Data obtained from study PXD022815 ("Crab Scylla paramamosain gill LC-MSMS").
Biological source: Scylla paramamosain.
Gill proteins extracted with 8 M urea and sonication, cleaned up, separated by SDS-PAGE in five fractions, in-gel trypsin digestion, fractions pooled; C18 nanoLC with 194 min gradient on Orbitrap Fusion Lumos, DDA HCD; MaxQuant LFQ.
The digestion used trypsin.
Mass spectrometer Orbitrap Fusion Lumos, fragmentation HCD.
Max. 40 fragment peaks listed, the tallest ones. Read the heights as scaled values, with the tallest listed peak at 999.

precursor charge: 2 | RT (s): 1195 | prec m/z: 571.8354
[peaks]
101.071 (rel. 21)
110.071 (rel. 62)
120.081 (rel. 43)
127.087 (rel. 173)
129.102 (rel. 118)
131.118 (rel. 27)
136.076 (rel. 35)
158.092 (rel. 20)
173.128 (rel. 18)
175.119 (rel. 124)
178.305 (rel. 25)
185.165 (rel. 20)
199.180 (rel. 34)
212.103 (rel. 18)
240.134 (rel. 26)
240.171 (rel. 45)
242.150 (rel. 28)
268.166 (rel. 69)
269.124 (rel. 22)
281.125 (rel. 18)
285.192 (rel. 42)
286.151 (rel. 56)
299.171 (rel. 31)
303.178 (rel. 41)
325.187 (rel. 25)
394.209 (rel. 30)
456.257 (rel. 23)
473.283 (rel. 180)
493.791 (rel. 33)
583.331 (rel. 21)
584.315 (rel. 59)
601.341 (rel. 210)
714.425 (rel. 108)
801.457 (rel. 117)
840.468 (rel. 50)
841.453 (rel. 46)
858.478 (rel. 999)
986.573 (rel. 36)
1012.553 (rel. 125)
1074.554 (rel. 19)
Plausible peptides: no reliable match
Measured neutral mass: 1141.656 Da